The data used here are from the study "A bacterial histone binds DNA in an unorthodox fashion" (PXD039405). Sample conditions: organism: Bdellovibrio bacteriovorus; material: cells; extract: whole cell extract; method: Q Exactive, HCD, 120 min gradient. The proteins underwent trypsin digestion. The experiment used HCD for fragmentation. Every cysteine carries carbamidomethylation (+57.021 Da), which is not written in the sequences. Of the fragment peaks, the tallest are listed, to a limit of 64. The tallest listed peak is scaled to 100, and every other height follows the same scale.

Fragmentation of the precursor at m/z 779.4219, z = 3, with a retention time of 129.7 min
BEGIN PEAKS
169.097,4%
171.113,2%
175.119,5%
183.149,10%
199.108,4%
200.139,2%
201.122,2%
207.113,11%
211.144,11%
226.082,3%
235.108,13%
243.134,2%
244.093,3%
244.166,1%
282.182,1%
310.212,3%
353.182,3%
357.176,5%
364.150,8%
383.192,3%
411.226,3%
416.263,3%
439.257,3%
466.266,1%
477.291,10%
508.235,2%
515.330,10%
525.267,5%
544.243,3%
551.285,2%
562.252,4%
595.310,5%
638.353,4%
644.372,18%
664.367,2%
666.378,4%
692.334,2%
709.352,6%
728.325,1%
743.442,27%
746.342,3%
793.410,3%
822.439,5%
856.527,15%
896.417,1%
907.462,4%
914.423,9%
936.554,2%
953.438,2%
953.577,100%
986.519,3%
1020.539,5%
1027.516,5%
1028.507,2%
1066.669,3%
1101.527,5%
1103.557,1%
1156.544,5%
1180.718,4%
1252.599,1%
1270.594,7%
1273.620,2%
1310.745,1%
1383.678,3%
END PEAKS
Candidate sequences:
  YAEPTPSPALENLPLVEVQIR (prob. 0.99)
Formula: C106H170N26O33 | Precursor mass error: +0.6 ppm | Share of listed intensity explained: 87% | Backbone bonds with an ion: 15 of 20 | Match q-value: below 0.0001 | Protein match: Outer membrane protein beta-barrel domain-containing protein (B9G79_00250, A0A1Z3N3V2) | Protein positions: 104-124 | Taxon: Bdellovibrio bacteriovorus | Stretches of unproven order: Y1-A2, P4-T5, P6-S7, P8-A9, Q19-I20
Annotation:
175.119	y1 +R
416.263	y3 +QI
515.330	y4 +V
644.372	y5 +E
743.442	y6 +V
856.527	y7 +L
953.577	y8 +P
477.291	y8(2+)
1066.669	y9 +L
1180.718	y10 +N
235.108	b2 +YA
364.150	b3 +E
562.252	b5 +PT
746.342	b7 +PS
914.423	b9 +PA
1027.516	b10 +L
1156.544	b11 +E
1270.594	b12 +N
1383.678	b13 +L
936.554	y8-NH3
544.243	b5-H2O
728.325	b7-H2O
896.417	b9-H2O
1252.599	b12-H2O
207.113	a2
169.097	internal PA
171.113	internal PT-CO
183.149	internal LP-CO
199.108	internal PT
211.144	internal LP
226.082	internal EN-H2O
243.134	internal LE
244.093	internal EN
282.182	internal PAL
310.212	internal PLV
353.182	internal PSPA
357.176	internal LEN
383.192	internal PTPS
411.226	internal PALE
439.257	internal PLVE
466.266	internal PSPAL
525.267	internal PALEN
551.285	internal PTPSPA
595.310	internal PSPALE
638.353	internal PALENL
666.378	internal PLVEVQ